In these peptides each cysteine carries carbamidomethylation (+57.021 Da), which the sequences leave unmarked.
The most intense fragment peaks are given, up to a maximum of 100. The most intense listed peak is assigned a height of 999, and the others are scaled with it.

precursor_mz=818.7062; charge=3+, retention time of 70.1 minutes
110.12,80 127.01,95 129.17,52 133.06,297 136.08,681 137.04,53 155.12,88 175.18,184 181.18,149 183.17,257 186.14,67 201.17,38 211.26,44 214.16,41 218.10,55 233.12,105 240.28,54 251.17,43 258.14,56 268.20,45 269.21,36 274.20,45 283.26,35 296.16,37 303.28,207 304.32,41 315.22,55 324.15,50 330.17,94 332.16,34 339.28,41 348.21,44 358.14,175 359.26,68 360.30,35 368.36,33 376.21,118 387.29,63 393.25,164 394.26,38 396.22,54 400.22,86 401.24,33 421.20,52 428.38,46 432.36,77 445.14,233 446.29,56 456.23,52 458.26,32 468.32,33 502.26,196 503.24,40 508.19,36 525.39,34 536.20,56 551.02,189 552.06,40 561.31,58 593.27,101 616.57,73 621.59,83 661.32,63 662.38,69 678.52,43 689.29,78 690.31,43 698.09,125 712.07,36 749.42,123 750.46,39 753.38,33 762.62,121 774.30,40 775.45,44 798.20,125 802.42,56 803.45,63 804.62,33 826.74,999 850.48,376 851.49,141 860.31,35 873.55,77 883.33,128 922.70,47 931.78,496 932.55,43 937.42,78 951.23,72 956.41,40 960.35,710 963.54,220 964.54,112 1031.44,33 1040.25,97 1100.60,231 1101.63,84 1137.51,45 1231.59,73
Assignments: 175.18 is y1 +R | 303.28 is y2 +K | 432.36 is y3 +E | 561.31 is y4 +E | 662.38 is y5 +T | 749.42 is y6 +S | 850.48 is y7 +T | 963.54 is y8 +I | 1100.60 is y9 +H | 551.02 is y9^2 | 1231.59 is y10 +M | 698.09 is y11^2 +Y | 762.62 is y12^2 +E | 798.20 is y13^2 +A | 826.74 is y14^2 +G | 883.33 is y15^2 +I | 931.78 is y16^2 +P | 621.59 is y16^3 | 960.35 is y17^2 +G | 1040.25 is y18^2 +C | 376.21 is b3 +(pyro)-QTY | 536.20 is b4 +C | 593.27 is b5 +G | 803.45 is b7 +PI | 860.31 is b8 +G | 358.14 is b3-H2O | 348.21 is a3 | 110.12 is H immonium | 136.08 is Y immonium | 750.46 is y6 13C | 804.62 is b7 13C | 851.49 is y7 13C | 964.54 is y8 13C | 1101.63 is y9 13C
Interpretation: (pyro)-QTYCGPIGAEYMHITSTEEKR
Match probability: 0.99
PTMs: cyclisation to pyroglutamate on the N-terminus
Formula: C105H160N28O36S2
Neutral mass: 2453.097 Da

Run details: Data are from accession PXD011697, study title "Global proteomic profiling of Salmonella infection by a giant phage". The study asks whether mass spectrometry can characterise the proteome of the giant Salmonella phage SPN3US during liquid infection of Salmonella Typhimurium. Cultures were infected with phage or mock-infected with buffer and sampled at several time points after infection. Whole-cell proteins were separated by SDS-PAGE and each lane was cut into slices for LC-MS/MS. Conditions of this sample: organism: Salmonella enterica serovar Typhimurium; material: cells; medium: M9CA medium with glucose. For digestion, trypsin was used. Analysis was carried out on Orbitrap Fusion Lumos. MS2 resolution: low (0.5 m/z tolerance).